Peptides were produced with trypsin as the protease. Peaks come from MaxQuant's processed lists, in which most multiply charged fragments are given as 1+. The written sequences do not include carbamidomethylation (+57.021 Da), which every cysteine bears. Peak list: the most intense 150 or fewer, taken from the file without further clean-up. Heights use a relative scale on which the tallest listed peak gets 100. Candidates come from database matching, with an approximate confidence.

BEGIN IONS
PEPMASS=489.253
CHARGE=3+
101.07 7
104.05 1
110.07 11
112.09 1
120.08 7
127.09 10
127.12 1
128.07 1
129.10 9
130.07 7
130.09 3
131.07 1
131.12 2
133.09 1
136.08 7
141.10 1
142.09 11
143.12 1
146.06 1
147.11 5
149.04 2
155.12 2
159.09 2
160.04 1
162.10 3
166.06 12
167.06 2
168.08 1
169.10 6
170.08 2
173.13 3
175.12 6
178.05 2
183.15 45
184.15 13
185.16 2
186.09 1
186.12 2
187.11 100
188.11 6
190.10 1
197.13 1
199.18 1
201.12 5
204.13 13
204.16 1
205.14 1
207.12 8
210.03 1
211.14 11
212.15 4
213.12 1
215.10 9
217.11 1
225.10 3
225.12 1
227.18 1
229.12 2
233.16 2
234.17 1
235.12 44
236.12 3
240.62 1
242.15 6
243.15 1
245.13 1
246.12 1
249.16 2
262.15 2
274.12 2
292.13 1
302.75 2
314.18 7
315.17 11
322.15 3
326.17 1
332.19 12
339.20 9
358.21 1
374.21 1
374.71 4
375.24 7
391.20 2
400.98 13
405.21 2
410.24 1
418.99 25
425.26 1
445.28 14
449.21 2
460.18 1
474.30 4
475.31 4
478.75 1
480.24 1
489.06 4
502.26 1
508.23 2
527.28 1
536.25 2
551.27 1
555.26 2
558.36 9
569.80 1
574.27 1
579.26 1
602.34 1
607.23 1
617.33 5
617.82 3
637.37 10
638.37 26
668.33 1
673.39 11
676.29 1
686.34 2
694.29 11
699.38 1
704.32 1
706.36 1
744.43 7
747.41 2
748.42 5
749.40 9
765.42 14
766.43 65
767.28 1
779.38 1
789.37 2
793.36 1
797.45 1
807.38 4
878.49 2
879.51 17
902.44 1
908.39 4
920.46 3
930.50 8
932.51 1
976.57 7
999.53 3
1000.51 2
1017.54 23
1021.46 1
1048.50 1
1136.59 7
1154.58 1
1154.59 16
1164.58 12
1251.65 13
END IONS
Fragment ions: 147.11 y1, 204.13 y2, 332.19 y3, 445.28 y4, 558.36 y5, 673.39 y6, 744.43 y7, 930.50 y8, 1017.54 y9, 1154.59 y10, 1251.65 y11, 215.10 b2, 536.25 b5, 793.36 b7, 908.39 b8, 129.10 y1-H2O, 130.09 y1-NH3, 186.12 y2-H2O, 314.18 y3-H2O, 315.17 y3-NH3, 999.53 y9-H2O, 1000.51 y9-NH3, 1136.59 y10-H2O, 617.33 y11-H2O++, 704.32 b6-H2O, 187.11 a2, 322.15 internal PHS, 508.23 internal PHSW, 694.29 internal PHSWAD, 101.07 imm. Q, 110.07 imm. H, 159.09 imm. W, 188.11 a2 13C, 205.14 y2 13C
Top hit: DVPHSWADLLQGK
Probability: 0.99
Modifications: none; Share of listed intensity explained: 38%; Bonds covered: 11 of 12; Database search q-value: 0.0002